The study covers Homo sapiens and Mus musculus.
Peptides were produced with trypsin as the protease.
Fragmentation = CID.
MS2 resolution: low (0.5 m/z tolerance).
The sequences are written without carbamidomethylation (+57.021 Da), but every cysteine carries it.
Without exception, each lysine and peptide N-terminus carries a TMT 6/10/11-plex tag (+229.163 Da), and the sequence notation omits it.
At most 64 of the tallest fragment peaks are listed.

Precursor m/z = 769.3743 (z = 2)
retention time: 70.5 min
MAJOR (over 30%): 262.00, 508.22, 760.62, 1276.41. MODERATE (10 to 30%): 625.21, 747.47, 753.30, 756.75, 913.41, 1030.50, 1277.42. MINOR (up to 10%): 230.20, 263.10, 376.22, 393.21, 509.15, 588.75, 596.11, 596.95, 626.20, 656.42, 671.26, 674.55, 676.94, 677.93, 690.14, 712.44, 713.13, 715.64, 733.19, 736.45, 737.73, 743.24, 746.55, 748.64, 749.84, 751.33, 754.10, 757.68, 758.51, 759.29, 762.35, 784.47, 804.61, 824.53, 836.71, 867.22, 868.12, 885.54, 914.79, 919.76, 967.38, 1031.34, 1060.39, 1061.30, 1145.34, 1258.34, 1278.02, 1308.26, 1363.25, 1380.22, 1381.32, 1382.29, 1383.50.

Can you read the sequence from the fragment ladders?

Precursor neutral mass is 1536.734 Da (m/z 769.3743, charge state 2+).

In the y series, reading runs from the C-terminus and begins at water plus a proton (19.018):
y2 262.00: +242.98 = maybe D + Q, or E + N, or G + W, or R + S; order not shown
y(n) 625.21: +363.21 = an open gap
y(n) 867.22: +242.01 = maybe E + L/I, or N + Q; order not shown
y(n) 1030.50: +163.28 = Y
y(n) 1145.34: +114.84 = D
Spacing between the final y ion and MH+: 392.40 = Y with the terminal +229.16

b series, N-terminal residue first, counted from a proton (1.007):
b1 393.21: +392.20 = Y with the terminal +229.16
b2 508.22: +115.01 = D
b3 671.26: +163.04 = Y
b4 784.47: +113.21 = L/I
b5 913.41: +128.94 = E
b6 1060.39: +146.98 = F
b8 1276.41: +216.02 = maybe D + T, or E + S; order not shown
Mass difference, last b ion to MH+ minus H2O: 243.32 = maybe D + Q, or E + N, or G + W, or R + S; order not shown

What the steps support is YDYLEF(216.02 Da)(242.98 Da); they leave the rest open. L = Leu or Ile.

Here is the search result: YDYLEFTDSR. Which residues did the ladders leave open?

216.02 = TD (calculated 216.075)
242.98 = SR (calculated 243.133)
The whole peptide comes to 1536.730 Da, against 1536.734 measured.

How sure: very strong, 99%
Explained peaks:
m/z 262.00: y2
m/z 393.21: b1
m/z 508.22: b2
m/z 509.15: b2 13C
m/z 625.21: y5
m/z 626.20: y5 13C
m/z 671.26: b3
m/z 760.62: precursor-H2O²⁺
m/z 784.47: b4
m/z 867.22: y7
m/z 913.41: b5
m/z 1030.50: y8
m/z 1031.34: y8 13C
m/z 1060.39: b6
m/z 1061.30: b6 13C
m/z 1145.34: y9
m/z 1276.41: b8
m/z 1277.42: b8 13C